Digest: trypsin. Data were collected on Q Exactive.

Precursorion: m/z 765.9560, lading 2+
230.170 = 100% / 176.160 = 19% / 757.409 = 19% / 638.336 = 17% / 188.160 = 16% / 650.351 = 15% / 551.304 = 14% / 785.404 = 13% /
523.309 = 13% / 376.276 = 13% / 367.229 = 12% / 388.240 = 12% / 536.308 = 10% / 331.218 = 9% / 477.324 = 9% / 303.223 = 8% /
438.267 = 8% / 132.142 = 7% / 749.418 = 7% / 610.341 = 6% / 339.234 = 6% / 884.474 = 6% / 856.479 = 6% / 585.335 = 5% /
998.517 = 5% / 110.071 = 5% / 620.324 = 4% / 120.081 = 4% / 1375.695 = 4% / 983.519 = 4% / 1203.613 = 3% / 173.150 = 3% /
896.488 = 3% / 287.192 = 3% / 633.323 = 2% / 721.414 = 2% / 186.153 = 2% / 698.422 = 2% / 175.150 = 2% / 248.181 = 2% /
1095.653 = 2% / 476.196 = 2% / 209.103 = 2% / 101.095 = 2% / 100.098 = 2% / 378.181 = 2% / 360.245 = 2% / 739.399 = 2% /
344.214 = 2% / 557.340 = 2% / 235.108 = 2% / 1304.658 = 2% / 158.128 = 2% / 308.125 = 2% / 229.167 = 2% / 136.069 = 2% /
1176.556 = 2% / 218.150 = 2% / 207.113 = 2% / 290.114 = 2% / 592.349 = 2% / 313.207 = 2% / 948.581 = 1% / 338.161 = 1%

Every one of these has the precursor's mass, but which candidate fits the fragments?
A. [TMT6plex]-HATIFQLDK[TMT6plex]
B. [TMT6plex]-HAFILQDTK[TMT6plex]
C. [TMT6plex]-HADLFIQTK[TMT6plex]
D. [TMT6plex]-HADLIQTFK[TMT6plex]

Chosen: B ([TMT6plex]-HAFILQDTK[TMT6plex]). How many b and y ions match? 3 for A, 7 for B, 4 for C and 3 for D.

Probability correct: 0.99
Peak annotations: 376.276 = y1; 477.324 = y2; 592.349 = y3; 367.229 = b1; 438.267 = b2; 585.335 = b3; 698.422 = b4; 339.234 = a1; 557.340 = a3; 110.071 = imm H; 120.081 = imm F; 230.170 = cleaved tag